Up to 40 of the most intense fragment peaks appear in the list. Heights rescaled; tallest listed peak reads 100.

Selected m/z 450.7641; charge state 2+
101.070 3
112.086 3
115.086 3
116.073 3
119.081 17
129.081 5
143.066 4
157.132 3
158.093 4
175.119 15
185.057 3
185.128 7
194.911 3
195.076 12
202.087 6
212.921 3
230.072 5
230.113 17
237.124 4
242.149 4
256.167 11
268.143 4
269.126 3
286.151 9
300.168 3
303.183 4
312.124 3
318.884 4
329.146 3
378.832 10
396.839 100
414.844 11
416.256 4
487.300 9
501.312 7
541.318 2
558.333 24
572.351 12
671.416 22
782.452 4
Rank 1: TQIAALQR
Certainty: very high, 99%
Mods: none
Theoretical neutral mass: 899.5189 Da
Bonds covered: 6 of 7
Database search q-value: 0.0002
Fragment annotation: 101.070 immonium Q; 112.086 immonium R-NH3; 158.093 y1-NH3; 175.119 y1; 230.113 b2; 256.167 internal IAA; 286.151 y2-NH3; 303.183 y2; 416.256 y3; 487.300 y4; 541.318 y5-NH3; 558.333 y5; 671.416 y6; 782.452 y7-NH3

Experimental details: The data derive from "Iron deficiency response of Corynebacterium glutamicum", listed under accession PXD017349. The specimen is from Corynebacterium glutamicum ATCC 13032. Recorded for this sample: strain: ATCC 13032; genotype: wild type; material: cells; medium: glucose minimal medium; time: late exponential phase; treatment: regular iron; dose: 36 µM iron. Protease used: trypsin. Instrument of acquisition: TripleTOF 6600.